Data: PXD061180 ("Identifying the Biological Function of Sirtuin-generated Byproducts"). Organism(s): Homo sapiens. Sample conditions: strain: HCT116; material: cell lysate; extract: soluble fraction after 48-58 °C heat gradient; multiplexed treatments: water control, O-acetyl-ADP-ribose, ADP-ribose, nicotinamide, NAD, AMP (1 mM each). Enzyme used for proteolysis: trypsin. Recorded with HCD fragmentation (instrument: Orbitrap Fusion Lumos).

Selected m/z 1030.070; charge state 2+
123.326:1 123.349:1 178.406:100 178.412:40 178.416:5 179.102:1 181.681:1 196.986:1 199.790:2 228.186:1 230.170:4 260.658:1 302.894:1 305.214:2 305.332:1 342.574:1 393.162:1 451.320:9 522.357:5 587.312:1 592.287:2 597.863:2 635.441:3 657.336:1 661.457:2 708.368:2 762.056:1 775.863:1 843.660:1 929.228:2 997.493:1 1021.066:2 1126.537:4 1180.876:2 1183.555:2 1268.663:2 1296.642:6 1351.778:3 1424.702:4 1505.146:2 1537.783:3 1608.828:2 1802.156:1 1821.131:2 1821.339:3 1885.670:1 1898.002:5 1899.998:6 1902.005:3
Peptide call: [TMTpro]-GSC[Carbamidomethyl]VSTTEGIQLAK[TMTpro]
Conf.: 99%
PTMs: a TMTpro tag on the N-terminus, carbamidomethylation on C3 and a TMTpro tag on K14 | Molecular formula: C75[13C]14H153N19[15N]4O29S | Theoretical neutral mass: 2058.1276 Da | Matched intensity: 19% | Backbone bonds with an ion: 8 of 13 | From protein: Rho-related BTB domain-containing protein 3 (RHOBTB3, O94955)
Fragment assignments:
intact tag: 305.214
y1: 451.320
y2: 522.357
y3: 635.441
b4: 708.368
b7: 997.493
precursor-18^2+: 1021.066
b8: 1126.537
b9: 1183.555
b10: 1296.642
y10: 1351.778
b11: 1424.702
b12: 1537.783
b13: 1608.828